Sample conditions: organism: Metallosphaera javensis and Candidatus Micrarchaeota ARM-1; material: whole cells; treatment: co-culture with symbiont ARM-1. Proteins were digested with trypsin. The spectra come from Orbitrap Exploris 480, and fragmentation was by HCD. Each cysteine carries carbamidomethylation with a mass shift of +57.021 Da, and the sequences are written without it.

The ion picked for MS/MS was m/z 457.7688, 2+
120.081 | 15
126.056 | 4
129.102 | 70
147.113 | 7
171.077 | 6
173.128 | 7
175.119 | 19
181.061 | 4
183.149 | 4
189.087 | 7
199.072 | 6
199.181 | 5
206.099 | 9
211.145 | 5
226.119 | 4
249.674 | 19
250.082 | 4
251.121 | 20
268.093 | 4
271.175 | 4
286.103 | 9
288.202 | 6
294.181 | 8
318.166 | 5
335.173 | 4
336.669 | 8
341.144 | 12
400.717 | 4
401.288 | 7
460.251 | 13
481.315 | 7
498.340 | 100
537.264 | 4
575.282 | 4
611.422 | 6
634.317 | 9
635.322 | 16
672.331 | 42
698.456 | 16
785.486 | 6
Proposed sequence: ESSLPLVR[Methyl] (25%)
Measured neutral mass: 913.523 Da
What each peak is: 189.087 is a2; 199.072 is b2-H2O; 249.674 is y4 2+; 271.175 is y2-NH3; 286.103 is b3-H2O; 288.202 is y2; 401.288 is y3; 481.315 is y4-NH3; 498.340 is y4; 611.422 is y5; 698.456 is y6; 785.486 is y7